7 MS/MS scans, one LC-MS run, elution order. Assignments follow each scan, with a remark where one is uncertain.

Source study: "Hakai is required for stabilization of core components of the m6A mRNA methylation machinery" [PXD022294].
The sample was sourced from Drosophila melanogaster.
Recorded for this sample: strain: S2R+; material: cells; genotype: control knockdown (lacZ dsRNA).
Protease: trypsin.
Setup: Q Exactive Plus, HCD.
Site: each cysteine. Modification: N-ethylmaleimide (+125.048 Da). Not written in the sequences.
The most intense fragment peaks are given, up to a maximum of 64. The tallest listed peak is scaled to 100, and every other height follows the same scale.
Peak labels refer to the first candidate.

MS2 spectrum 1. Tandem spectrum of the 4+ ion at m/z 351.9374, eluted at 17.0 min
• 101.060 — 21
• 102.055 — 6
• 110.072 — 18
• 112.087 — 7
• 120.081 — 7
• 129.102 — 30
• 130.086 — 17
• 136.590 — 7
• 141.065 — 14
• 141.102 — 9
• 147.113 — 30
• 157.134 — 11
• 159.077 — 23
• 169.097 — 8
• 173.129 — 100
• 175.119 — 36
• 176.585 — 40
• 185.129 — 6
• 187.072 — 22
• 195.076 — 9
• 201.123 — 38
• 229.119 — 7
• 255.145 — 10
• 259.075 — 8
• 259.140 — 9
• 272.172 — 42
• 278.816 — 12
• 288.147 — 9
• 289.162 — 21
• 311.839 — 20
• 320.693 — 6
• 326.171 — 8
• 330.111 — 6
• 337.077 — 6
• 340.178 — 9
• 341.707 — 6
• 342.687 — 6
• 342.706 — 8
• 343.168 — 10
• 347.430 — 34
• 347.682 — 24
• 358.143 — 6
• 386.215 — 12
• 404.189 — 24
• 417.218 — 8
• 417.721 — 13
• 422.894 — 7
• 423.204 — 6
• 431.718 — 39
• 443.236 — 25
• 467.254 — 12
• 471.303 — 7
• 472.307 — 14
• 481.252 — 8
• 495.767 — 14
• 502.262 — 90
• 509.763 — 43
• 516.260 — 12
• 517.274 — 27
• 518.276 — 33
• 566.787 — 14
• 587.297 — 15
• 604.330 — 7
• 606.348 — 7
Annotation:
m/z 175.119: y1
m/z 272.172: y2
m/z 136.590: y2^2+
m/z 386.215: y3
m/z 443.236: y4
m/z 422.894: y11^3+
m/z 431.718: b7^2+
m/z 288.147: b7^3+
m/z 481.252: b8^2+
m/z 509.763: b9^2+
m/z 340.178: b9^3+
m/z 566.787: b10^2+
m/z 255.145: y2-NH3
m/z 347.430: precursor-NH3^4+
m/z 102.055: imm(E)
m/z 110.072: imm(H)
m/z 112.087: imm(R-NH3)
m/z 347.682: precursor-NH3^4+ iso1
Proposed sequence: HREDRPAVGNPR via the M+1 peak
ID confidence: 99%

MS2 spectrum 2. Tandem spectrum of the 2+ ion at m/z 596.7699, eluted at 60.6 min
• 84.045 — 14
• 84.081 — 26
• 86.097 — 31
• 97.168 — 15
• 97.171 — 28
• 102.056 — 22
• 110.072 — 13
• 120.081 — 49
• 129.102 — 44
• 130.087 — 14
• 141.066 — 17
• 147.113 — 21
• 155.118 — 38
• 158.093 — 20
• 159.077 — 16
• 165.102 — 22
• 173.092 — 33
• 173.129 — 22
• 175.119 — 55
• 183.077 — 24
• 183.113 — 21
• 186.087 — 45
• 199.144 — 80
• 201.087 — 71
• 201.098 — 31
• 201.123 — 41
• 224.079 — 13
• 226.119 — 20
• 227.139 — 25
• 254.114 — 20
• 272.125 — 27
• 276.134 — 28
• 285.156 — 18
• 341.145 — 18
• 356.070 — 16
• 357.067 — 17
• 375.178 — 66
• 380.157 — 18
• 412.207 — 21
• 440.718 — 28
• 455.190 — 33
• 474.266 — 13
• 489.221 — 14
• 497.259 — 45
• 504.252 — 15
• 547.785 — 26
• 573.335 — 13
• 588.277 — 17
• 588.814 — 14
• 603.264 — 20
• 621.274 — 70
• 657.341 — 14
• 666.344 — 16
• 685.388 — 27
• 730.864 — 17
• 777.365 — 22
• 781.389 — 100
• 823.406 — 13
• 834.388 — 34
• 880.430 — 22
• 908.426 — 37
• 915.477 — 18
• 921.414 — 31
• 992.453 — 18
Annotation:
m/z 175.119: y1
m/z 621.274: y5
m/z 777.365: y7
m/z 834.388: y8
m/z 921.414: y9
m/z 992.453: y10
m/z 201.087: b2
m/z 272.125: b3
m/z 158.093: y1-NH3
m/z 375.178: y2-H2O
m/z 489.221: y3-H2O
m/z 183.077: b2-H2O
m/z 254.114: b3-H2O
m/z 341.145: b4-H2O
m/z 455.190: b6-H2O
m/z 102.056: a1
m/z 173.092: a2
m/z 84.045: imm(E-H2O)
Proposed sequence: EAASGGVGGNW[Dioxidation]R
ID confidence: 60%

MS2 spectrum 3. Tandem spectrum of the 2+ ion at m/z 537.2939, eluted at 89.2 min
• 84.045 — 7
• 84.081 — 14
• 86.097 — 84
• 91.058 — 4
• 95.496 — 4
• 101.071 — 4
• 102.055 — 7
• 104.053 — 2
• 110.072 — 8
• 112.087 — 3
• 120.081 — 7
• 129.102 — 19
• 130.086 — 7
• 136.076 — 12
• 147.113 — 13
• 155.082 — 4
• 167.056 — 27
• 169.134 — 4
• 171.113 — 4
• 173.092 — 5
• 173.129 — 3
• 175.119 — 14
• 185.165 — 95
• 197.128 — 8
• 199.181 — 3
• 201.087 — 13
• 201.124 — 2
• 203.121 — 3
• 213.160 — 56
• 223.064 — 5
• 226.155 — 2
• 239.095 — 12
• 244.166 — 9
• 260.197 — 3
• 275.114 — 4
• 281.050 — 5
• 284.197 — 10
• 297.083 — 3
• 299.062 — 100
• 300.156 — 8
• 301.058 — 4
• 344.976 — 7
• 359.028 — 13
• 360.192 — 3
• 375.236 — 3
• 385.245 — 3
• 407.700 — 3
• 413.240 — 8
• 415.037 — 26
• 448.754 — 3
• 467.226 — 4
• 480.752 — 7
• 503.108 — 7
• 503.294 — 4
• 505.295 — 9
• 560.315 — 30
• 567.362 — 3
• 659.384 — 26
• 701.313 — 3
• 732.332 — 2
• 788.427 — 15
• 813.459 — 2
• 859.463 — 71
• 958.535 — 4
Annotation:
m/z 147.113: y1
m/z 260.197: y2
m/z 567.362: y5
m/z 197.128: b2
m/z 360.192: b3
m/z 701.313: b6
m/z 407.700: b7^2+
m/z 129.102: y1-H2O
m/z 130.086: y1-NH3
m/z 813.459: y7-CH4SO
m/z 169.134: a2
m/z 505.295: precursor-CH4SO^2+
m/z 84.081: imm(K-NH3)
m/z 86.097: imm(L/I)
m/z 104.053: imm(M)
m/z 110.072: imm(H)
m/z 136.076: imm(Y)
Proposed sequence: [Delta:H(2)C(2)]-LGYM[Oxidation]GHLIK
ID confidence: 40%

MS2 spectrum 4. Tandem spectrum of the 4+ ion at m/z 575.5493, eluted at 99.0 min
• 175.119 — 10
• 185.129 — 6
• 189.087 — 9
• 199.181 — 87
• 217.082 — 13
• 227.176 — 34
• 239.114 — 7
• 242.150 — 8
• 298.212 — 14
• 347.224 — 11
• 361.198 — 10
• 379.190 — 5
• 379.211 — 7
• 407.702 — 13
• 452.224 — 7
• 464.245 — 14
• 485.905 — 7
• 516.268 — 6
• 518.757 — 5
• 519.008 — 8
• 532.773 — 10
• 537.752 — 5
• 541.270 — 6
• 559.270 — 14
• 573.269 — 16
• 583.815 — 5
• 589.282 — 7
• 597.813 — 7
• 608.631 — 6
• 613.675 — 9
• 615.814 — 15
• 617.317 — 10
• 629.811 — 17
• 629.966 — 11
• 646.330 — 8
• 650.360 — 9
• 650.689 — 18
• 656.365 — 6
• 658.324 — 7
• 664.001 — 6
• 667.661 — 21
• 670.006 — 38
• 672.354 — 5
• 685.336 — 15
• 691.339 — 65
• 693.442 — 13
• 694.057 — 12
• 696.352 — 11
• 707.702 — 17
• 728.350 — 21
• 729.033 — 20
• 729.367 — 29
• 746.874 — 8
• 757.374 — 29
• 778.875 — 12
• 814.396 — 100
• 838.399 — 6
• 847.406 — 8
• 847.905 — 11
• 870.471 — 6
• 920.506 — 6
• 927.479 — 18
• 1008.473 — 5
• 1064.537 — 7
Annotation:
m/z 175.119: y1
m/z 452.224: y3
m/z 589.282: y4
m/z 757.374: y6
m/z 379.190: y6^2+
m/z 814.396: y7
m/z 407.702: y7^2+
m/z 927.479: y8
m/z 464.245: y8^2+
m/z 1064.537: y9
m/z 532.773: y9^2+
m/z 728.350: y12^2+
m/z 485.905: y12^3+
m/z 778.875: y13^2+
m/z 847.406: y14^2+
m/z 629.966: y16^3+
m/z 667.661: y17^3+
m/z 691.339: y18^3+
m/z 518.757: y18^4+
m/z 729.033: y19^3+
m/z 227.176: b2
m/z 298.212: b3
m/z 696.352: y12-CH4SO^2+
m/z 746.874: y13-CH4SO^2+
m/z 838.399: y14-H2O^2+
m/z 199.181: a2
m/z 185.129: int LA
m/z 239.114: int HT
m/z 242.150: int ALG
m/z 379.211: int ALGH
m/z 519.008: y18^4+ iso1
m/z 729.367: y19^3+ iso1
m/z 847.905: y14^2+ iso1
Proposed sequence: LLALGHHTPFM[Oxidation]HIGPAHNYR via the M+1 peak
ID confidence: 98%

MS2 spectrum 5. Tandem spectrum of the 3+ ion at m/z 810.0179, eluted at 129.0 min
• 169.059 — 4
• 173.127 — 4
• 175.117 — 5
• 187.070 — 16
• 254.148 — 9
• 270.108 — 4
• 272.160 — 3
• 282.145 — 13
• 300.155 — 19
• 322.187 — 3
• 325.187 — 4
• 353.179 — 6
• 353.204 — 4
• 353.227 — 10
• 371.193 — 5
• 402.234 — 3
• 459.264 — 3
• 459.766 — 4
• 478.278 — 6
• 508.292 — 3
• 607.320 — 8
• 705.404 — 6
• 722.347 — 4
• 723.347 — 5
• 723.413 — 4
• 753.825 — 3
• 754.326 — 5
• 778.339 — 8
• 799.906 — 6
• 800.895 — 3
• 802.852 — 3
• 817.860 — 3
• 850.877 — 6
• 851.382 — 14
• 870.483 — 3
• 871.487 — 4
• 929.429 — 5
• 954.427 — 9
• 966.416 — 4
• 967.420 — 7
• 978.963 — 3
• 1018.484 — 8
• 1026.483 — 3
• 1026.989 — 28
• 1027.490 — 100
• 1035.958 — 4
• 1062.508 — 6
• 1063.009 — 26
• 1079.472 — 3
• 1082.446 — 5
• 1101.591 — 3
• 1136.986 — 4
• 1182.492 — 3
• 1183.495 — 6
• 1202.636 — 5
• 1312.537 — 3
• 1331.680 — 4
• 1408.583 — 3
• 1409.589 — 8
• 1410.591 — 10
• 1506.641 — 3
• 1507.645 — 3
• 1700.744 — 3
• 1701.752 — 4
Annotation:
m/z 175.117: y1
m/z 778.339: y6
m/z 817.860: y14^2+
m/z 954.427: y17^2+
m/z 1035.958: y18^2+
m/z 1079.472: y19^2+
m/z 1136.986: y20^2+
m/z 270.108: b3
Proposed sequence: GPDSYSSVIASHEFGDPEEM[Oxidation]TR via the M+1 peak
ID confidence: 90%

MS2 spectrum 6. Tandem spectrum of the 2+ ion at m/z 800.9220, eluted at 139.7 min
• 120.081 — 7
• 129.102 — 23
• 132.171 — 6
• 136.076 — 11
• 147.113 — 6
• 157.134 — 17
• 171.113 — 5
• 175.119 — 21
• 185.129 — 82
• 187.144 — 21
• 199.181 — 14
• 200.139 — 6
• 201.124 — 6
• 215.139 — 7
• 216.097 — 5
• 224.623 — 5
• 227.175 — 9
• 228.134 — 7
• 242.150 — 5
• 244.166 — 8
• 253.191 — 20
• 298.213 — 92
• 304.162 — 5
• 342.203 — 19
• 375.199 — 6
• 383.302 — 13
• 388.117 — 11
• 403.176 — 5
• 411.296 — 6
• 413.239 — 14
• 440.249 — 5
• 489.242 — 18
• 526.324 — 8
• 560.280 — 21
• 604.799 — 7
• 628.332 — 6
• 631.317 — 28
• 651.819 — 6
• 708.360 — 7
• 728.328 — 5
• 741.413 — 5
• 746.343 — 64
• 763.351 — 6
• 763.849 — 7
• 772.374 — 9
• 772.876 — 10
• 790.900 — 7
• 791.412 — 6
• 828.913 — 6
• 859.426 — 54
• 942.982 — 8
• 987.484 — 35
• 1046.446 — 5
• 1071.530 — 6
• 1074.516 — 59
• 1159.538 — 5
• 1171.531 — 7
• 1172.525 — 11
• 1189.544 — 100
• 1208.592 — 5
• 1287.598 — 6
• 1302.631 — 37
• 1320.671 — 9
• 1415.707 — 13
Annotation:
m/z 175.119: y1
m/z 304.162: y2
m/z 375.199: y3
m/z 489.242: y4
m/z 560.280: y5
m/z 631.317: y6
m/z 746.343: y7
m/z 859.426: y8
m/z 987.484: y9
m/z 1074.516: y10
m/z 1189.544: y11
m/z 1302.631: y12
m/z 651.819: y12^2+
m/z 1415.707: y13
m/z 708.360: y13^2+
m/z 185.129: b2
m/z 298.213: b3
m/z 411.296: b4
m/z 526.324: b5
m/z 741.413: b7
m/z 728.328: y7-H2O
m/z 1171.531: y11-H2O
m/z 1172.525: y11-NH3
m/z 157.134: a2
m/z 383.302: a4
m/z 791.412: precursor-H2O^2+
m/z 199.181: int LL-CO
m/z 216.097: int SQ
m/z 227.175: int LL
m/z 242.150: int QL
m/z 342.203: int LLD
m/z 413.239: int ALLD
Proposed sequence: IALLDSQLDAANAER via the M+1 peak
ID confidence: 99%

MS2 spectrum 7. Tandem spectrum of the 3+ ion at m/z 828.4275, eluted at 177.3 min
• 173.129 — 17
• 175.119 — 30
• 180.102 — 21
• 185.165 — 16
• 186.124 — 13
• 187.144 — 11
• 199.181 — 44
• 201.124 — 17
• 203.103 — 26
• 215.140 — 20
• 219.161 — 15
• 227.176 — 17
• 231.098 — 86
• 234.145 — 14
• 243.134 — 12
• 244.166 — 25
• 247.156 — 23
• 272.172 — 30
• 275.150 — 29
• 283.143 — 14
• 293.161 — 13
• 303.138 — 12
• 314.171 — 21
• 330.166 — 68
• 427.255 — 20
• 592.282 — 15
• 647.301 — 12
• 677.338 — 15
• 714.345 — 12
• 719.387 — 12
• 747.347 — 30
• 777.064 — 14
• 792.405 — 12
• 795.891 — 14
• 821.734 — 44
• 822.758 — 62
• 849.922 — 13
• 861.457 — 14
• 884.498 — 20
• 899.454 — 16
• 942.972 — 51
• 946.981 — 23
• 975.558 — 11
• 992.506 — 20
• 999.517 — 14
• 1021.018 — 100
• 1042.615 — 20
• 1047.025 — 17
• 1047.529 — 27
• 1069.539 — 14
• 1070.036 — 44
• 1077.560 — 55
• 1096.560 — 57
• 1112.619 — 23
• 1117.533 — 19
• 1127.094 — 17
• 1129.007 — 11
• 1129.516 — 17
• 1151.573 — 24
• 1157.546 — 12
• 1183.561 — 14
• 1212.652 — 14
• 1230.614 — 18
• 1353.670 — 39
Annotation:
m/z 175.119: y1
m/z 272.172: y2
m/z 861.457: y7
m/z 1212.652: y10
m/z 792.405: y13^2+
m/z 849.922: y14^2+
m/z 899.454: y15^2+
m/z 942.972: y16^2+
m/z 992.506: y17^2+
m/z 1021.018: y18^2+
m/z 1077.560: y19^2+
m/z 1127.094: y20^2+
m/z 231.098: b2
m/z 330.166: b3
m/z 1047.025: b19-H2O^2+
m/z 1047.529: b19-NH3^2+
m/z 203.103: a2
m/z 822.758: precursor-NH3^3+
Proposed sequence: TEVIGVSVDSHFTHLAW[Trp->Kynurenin]INTPR
ID confidence: 80%